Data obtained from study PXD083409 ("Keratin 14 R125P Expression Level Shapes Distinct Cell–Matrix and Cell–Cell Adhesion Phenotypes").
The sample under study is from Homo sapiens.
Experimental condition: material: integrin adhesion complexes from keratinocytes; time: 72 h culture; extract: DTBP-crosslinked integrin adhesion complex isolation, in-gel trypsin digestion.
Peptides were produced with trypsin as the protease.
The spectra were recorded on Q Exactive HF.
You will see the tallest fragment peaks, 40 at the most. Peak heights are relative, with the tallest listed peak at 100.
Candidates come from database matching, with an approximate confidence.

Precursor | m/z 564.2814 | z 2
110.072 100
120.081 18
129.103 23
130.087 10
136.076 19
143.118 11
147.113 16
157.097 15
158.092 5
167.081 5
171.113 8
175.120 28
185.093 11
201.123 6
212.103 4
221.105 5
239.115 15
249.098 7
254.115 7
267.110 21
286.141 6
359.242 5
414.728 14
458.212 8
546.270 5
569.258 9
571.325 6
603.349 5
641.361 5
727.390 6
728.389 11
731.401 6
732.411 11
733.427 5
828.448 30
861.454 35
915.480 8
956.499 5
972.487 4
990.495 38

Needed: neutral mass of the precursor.
(m/z − 1.00728) × 2 = 1126.548 Da.

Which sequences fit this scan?
HEEEMLALR
Confidence in the match: very strong
Not ruled out: -

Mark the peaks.
- 110.072: imm(H)
- 158.092: y1-NH3
- 175.120: y1
- 239.115: a2
- 249.098: b2-H2O
- 267.110: b2
- 359.242: y3
- 732.411: y6
- 861.454: y7
- 972.487: y8-H2O
- 990.495: y8

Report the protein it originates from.
Keratin, type I cytoskeletal 16 (KRT16, P08779), residues 255 to 263.

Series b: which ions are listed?
b2.

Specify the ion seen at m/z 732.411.
You are looking at y6 at m/z 732.411, which corresponds to the last 6 residues (EMLALR), charge 1+.